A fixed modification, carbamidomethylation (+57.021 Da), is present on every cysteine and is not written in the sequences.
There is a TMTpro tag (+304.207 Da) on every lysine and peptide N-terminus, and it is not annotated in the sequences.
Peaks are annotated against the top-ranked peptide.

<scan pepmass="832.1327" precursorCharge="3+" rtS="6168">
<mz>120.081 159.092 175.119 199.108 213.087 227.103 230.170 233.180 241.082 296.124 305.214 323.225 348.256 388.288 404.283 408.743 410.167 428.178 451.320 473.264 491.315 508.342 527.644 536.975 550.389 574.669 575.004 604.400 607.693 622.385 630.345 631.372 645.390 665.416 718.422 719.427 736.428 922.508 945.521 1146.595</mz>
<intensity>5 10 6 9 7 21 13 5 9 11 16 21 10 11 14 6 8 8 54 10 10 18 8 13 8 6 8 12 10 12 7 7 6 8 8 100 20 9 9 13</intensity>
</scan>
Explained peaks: 159.092 = immonium W, 199.108 = PE-CO internal, 213.087 = DP internal, 227.103 = PE internal, 305.214 = whole tag, 404.283 = b1, 428.178 = PESN internal, 451.320 = y1, 491.315 = b2, 508.342 = y2, 604.400 = b3, 622.385 = y3, 718.422 = y4-H2O, 719.427 = b4, 736.428 = y4, 922.508 = y5, 945.521 = b6, 1146.595 = b8
Matches:
#1 VSIDPESNIISIWNNGK (almost certain)
Elemental formula: C99[13C]14H182N24[15N]4O34; Precursor mass error: +1.5 ppm; Backbone bonds with an ion: 11 of 16; Species: Mus musculus; Observed mass: 2493.376 Da

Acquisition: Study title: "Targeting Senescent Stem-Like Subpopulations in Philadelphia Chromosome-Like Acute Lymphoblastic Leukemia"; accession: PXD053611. Taxonomy: Mus musculus. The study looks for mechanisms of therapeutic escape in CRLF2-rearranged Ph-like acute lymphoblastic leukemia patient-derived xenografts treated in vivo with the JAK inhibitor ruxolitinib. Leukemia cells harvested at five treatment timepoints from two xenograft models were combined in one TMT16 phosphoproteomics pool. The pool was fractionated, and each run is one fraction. Conditions of this sample: run type: fraction series; material: leukemia cells from xenograft; health: CRLF2-rearranged Ph-like B-cell acute lymphoblastic leukemia; treatment: ruxolitinib in vivo; extract: TiO2 phosphopeptide enrichment; mixed channels: ruxolitinib 0, 3, 7, 28, 56 days in two xenograft models; fraction: 16. Protease used: trypsin. These are HCD spectra acquired on Q Exactive HF.